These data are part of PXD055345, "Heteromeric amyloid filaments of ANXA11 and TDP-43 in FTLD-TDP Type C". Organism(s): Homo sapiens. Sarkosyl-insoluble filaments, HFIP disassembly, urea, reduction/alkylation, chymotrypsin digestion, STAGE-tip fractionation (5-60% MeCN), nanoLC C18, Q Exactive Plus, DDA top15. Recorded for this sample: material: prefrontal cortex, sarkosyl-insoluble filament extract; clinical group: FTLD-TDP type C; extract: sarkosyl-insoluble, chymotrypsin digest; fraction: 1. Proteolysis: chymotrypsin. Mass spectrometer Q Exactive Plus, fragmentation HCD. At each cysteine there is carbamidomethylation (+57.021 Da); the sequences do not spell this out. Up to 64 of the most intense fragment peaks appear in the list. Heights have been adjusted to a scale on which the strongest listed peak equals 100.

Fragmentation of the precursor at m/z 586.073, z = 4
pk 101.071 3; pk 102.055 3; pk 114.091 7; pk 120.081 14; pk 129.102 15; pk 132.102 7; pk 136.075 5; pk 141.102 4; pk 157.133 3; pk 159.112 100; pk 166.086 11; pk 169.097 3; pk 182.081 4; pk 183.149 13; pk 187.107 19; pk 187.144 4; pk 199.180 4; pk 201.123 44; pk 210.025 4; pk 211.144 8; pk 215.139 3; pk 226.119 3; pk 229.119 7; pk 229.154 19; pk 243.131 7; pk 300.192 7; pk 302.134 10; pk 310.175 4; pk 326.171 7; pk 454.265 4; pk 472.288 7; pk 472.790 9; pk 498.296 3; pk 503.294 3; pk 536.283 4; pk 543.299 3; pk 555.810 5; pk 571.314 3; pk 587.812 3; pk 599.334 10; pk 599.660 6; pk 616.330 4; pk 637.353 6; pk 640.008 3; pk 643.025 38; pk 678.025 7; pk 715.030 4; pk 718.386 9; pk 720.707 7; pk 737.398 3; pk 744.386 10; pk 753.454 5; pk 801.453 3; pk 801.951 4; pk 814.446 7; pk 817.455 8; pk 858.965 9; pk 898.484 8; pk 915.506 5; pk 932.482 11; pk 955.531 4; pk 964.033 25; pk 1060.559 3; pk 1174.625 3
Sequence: SVDIPLDKTVVNKDVFRDPAL
Posterior probability: 98%
Modified residues: none
Formula: C105H173N27O33
Monoisotopic mass: 2340.2689 Da
Intensity explained: 65%
Bonds covered: 15 of 20
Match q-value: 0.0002
Source protein: Large ribosomal subunit protein eL27 (RPL27, P61353)
Position in protein: 86-106
Species: Homo sapiens
Residues the ladder does not order: S1-V2, I4-P5, T9-V10, N12-K13, P19-A20
Ions assigned: 159.11 (a2) | 201.12 (internal TV) | 643.03 (b17+++) | 964.03 (b17++) | 187.11 (b2) | 120.08 (Imm-F) | 183.15 (internal IP-CO) | 932.48 (y8) | 302.13 (b3) | 858.97 (y15++) | 718.39 (y6) | 817.46 (y7) | 211.14 (internal IP) | 326.17 (internal DIP) | 300.19 (y3) | 114.09 (y1-H2O) | 229.12 (internal DI) | 132.10 (y1) | 637.35 (y11++) | 915.51 (y16++) | 801.95 (y14++ isotope) | 454.27 (internal PLDK) | 1174.63 (y10) | 801.45 (y14++) | 587.81 (y10++) | 571.31 (y5) | 169.10 (b2-H2O) | 737.40 (y13++)